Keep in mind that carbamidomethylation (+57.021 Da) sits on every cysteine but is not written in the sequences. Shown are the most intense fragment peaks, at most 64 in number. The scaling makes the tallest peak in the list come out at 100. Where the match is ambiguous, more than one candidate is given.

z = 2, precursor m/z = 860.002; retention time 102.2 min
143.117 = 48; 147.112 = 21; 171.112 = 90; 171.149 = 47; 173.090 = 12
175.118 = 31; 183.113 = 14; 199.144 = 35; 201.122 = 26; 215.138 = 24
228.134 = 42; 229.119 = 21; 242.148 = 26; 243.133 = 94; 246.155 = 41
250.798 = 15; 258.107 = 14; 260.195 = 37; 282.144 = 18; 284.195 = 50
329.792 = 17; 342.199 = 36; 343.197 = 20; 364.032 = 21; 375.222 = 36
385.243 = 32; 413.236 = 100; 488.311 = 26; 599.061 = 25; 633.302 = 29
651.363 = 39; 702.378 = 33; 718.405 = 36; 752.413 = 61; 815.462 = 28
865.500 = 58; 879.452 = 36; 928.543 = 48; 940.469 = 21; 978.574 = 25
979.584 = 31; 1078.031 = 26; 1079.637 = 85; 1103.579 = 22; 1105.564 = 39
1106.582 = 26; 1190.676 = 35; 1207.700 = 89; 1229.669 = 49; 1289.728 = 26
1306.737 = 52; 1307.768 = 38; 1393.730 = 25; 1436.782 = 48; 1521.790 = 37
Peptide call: AVIEVQTLITYIDLK
Probability: 99%
Could also be: nothing close
Modifications: none | Theoretical neutral mass: 1717.9866 Da | Share of listed intensity explained: 58% | Source protein: BAG family molecular chaperone regulator 5 (BAG5, Q9UL15) | Position in protein: 335-349 | Measured neutral mass: 1717.989 Da | Residues the ladder does not order: A1-V2
Peak identities: 147.112 is y1, 260.195 is y2, 375.222 is y3, 488.311 is y4, 651.363 is y5, 752.413 is y6, 865.500 is y7, 978.574 is y8, 1079.637 is y9, 1207.700 is y10, 1306.737 is y11, 718.405 is y12++, 171.112 is b2, 284.195 is b3, 413.236 is b4, 1190.676 is y10-NH3, 1289.728 is y11-NH3, 815.462 is y14-H2O++, 143.117 is a2, 385.243 is a4, 215.138 is int. TL, 228.134 is int. VQ, 243.133 is int. IE, 342.199 is int. VIE, 343.197 is int. QTL

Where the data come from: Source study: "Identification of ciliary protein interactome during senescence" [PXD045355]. Source species: Homo sapiens. Conditions of this sample: strain: RPTEC/TERT1; material: renal proximal tubular epithelial cells; genotype: APEX2 only; extract: streptavidin enrichment of biotinylated proteins. Proteins were digested with trypsin. Run on Q Exactive.